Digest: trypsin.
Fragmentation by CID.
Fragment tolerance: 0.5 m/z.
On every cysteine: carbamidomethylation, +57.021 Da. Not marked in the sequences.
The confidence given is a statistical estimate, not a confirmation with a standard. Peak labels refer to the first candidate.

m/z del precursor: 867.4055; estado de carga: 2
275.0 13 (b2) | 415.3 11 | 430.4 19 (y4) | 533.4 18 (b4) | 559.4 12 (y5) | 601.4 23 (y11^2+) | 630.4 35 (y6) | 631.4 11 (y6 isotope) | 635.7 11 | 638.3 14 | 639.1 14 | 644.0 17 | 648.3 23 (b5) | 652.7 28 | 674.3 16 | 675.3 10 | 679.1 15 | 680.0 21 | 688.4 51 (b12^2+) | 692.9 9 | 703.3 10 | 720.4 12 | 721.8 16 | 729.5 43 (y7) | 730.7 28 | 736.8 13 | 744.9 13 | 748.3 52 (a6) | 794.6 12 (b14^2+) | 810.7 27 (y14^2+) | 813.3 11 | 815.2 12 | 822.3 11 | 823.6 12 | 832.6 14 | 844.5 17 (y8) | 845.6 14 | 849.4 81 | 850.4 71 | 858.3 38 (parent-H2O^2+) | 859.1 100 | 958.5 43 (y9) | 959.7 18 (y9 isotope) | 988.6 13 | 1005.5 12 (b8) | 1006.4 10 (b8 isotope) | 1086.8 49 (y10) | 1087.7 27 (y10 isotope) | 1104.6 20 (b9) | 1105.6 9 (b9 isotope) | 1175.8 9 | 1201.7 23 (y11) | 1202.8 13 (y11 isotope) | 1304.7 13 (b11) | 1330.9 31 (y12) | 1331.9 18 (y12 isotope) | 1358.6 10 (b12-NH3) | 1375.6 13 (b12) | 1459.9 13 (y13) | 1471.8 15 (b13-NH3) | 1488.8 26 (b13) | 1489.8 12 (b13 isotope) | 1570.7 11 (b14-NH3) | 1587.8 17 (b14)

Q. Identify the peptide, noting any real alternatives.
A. NCEEDKNDVAEALVK
ID confidence: 99%
Alternative assignments: none in contention

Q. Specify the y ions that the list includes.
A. y4, y5, y6, y7, y8, y9, y10, y11, y12, y13 and y14.

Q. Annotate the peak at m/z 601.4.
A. m/z 601.4 is labelled y11^2+, which refers to the last 11 residues (DKNDVAEALVK), charge 2+.